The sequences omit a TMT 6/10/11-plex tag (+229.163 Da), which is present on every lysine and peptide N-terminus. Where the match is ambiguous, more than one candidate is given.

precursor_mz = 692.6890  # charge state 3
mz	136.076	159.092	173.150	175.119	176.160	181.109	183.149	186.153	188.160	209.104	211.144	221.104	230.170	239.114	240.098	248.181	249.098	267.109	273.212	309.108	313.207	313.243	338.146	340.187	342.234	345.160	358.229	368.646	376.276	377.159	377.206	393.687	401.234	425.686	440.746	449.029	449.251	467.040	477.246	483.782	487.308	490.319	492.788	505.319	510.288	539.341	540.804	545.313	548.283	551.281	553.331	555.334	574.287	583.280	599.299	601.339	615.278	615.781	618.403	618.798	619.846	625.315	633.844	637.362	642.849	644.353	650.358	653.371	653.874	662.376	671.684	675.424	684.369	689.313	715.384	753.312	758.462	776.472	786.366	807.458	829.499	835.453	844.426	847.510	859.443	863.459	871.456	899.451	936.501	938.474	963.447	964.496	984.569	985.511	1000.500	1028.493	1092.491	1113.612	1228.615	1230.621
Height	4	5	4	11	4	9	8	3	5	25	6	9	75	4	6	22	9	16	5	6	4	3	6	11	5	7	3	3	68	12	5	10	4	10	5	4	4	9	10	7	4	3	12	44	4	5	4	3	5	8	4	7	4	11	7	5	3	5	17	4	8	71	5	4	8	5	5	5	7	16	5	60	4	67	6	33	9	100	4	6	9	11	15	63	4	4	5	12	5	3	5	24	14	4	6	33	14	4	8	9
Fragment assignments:
230.170,whole tag
338.146,internal EHA
340.187,internal PLE
376.276,y1
377.206,b1
477.246,internal PLEH
483.782,y7-H2O^2+
487.308,y2-H2O
492.788,y7^2+
505.319,y2
548.283,internal PLEHA
574.287,b3-CH4SO
615.278,b8^2+
615.781,b8^2+ M+1
618.403,y3
653.371,y10-H2O^2+
653.874,y10-H2O^2+ M+1
662.376,y10^2+
675.424,y4
689.313,b4-CH4SO
753.312,b4
758.462,y5-H2O
776.472,y5
786.366,b5-CH4SO
829.499,y6-H2O
847.510,y6
899.451,b6-CH4SO
963.447,b6
984.569,y7
1028.493,b7-CH4SO
1092.491,b7
1113.612,y8
Sequence: M(+15.99)M(+15.99)NDPLEHATGIEK
Match probability: 0.99
Molecular formula: C82[13C]8H148N20[15N]2O29S2
Share of listed intensity explained: 58%
Bond coverage: 10 of 13
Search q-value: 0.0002

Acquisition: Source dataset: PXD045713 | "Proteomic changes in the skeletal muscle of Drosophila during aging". Sample origin: Drosophila melanogaster. Recorded for this sample: run type: fraction series; strain: w1118; material: thorax (skeletal muscle), male; mixed conditions: age 1 week and 8 weeks; fraction: 15. The digestion used trypsin. Recorded with HCD fragmentation (instrument: Orbitrap Fusion).